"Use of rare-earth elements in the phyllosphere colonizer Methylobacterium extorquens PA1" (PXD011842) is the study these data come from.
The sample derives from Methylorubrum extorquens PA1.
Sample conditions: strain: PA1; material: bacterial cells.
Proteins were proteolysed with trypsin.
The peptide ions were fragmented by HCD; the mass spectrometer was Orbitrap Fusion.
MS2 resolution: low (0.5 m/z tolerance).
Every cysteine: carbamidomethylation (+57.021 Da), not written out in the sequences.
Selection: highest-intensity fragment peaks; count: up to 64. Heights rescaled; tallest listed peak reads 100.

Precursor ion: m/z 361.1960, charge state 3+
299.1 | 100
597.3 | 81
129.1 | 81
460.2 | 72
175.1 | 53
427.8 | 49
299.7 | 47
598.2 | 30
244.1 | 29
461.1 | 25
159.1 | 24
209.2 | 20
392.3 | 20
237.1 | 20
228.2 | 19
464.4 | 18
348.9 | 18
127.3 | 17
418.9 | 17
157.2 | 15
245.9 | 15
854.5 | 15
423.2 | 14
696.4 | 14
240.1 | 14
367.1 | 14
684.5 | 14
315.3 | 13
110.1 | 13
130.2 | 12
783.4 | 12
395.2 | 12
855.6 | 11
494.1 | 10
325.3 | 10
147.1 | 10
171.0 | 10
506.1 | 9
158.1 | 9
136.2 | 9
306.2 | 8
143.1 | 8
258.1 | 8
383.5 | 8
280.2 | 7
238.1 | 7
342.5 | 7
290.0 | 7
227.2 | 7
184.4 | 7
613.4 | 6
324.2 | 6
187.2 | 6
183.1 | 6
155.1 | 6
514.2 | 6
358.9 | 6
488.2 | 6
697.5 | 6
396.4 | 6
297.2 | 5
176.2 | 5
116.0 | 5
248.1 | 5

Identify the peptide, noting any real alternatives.
- AGVASVHVADR | 0.99

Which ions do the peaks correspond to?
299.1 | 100 [b4 or y5++]
597.3 | 81 [y5]
129.1 | 81 [b2]
460.2 | 72 [y4]
175.1 | 53 [y1]
427.8 | 49 [y8++]
299.7 | 47 [unknown]
598.2 | 30 [y5 isotope]
244.1 | 29 [unknown]
461.1 | 25 [y4 isotope]
159.1 | 24 [unknown]
209.2 | 20 [unknown]
392.3 | 20 [y7++]
237.1 | 20 [unknown]
228.2 | 19 [b3]
464.4 | 18 [unknown]
348.9 | 18 [y6++]
127.3 | 17 [unknown]
418.9 | 17 [y8-H2O++]
157.2 | 15 [y1-H2O]
245.9 | 15 [unknown]
854.5 | 15 [y8]
423.2 | 14 [unknown]
696.4 | 14 [y6]
240.1 | 14 [unknown]
367.1 | 14 [unknown]
684.5 | 14 [unknown]
315.3 | 13 [unknown]
110.1 | 13 [Imm-H]
130.2 | 12 [unknown]
783.4 | 12 [y7]
395.2 | 12 [unknown]
855.6 | 11 [unknown]
494.1 | 10 [unknown]
325.3 | 10 [unknown]
147.1 | 10 [unknown]
171.0 | 10 [unknown]
506.1 | 9 [y10++]
158.1 | 9 [unknown]
136.2 | 9 [unknown]
306.2 | 8 [unknown]
143.1 | 8 [unknown]
258.1 | 8 [unknown]
383.5 | 8 [unknown]
280.2 | 7 [unknown]
238.1 | 7 [unknown]
342.5 | 7 [unknown]
290.0 | 7 [unknown]
227.2 | 7 [unknown]
184.4 | 7 [unknown]
613.4 | 6 [unknown]
324.2 | 6 [unknown]
187.2 | 6 [unknown]
183.1 | 6 [unknown]
155.1 | 6 [unknown]
514.2 | 6 [unknown]
358.9 | 6 [unknown]
488.2 | 6 [unknown]
697.5 | 6 [y6 isotope]
396.4 | 6 [unknown]
297.2 | 5 [unknown]
176.2 | 5 [unknown]
116.0 | 5 [unknown]
248.1 | 5 [unknown]